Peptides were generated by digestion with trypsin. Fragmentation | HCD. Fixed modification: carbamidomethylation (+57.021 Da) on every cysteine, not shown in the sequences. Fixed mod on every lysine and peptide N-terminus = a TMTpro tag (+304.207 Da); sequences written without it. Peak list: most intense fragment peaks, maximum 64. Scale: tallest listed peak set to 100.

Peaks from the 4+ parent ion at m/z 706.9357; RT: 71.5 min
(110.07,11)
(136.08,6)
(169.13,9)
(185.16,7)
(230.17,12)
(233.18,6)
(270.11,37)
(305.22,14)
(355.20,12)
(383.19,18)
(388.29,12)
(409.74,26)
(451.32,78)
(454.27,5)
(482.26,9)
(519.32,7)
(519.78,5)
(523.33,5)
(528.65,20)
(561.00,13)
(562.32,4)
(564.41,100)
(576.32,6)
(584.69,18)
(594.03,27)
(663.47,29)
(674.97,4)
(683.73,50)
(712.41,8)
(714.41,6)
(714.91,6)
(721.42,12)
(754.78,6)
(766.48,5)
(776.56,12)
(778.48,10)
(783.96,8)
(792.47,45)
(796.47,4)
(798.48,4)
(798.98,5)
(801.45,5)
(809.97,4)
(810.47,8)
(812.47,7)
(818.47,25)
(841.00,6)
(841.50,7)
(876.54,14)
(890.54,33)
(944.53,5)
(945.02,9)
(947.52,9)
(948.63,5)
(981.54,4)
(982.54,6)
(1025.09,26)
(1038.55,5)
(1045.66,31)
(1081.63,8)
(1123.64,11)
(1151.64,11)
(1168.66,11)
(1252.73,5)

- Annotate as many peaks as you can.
  136.08 = immonium Y; 270.11 = int(PGD); 305.22 = whole tag; 383.19 = int(PGDL); 409.74 = b4²⁺; 451.32 = y1; 482.26 = b5-H2O²⁺; 519.78 = b6²⁺; 523.33 = y7²⁺; 528.65 = b8³⁺; 561.00 = b9³⁺; 564.41 = y2; 576.32 = b7²⁺; 594.03 = b10³⁺; 663.47 = y3; 683.73 = b13³⁺; 721.42 = b14³⁺; 766.48 = int(YGLK); 776.56 = y4; 783.96 = b8-NH3²⁺; 792.47 = b8²⁺; 801.45 = b4-NH3; 818.47 = b4; 841.00 = b9²⁺; 841.50 = b9²⁺ M+1; 890.54 = b10²⁺; 981.54 = b5; 1025.09 = b13²⁺; 1038.55 = b6; 1045.66 = y7; 1081.63 = b14²⁺; 1123.64 = a7; 1151.64 = b7

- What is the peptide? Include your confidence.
  - RIEDYGLKPVPGDLVLK (confidence 99%)

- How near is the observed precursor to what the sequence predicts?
  The m/z should be 706.9334 in theory, so the error is +3.3 ppm.

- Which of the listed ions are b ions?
  b4, b5, b6, b7, b8, b9, b10, b13 and b14.

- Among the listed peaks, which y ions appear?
  y1, y2, y3, y4 and y7.

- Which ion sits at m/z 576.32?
  The signal at m/z 576.32 corresponds to b7²⁺, namely the first 7 residues (RIEDYGL), charge 2+.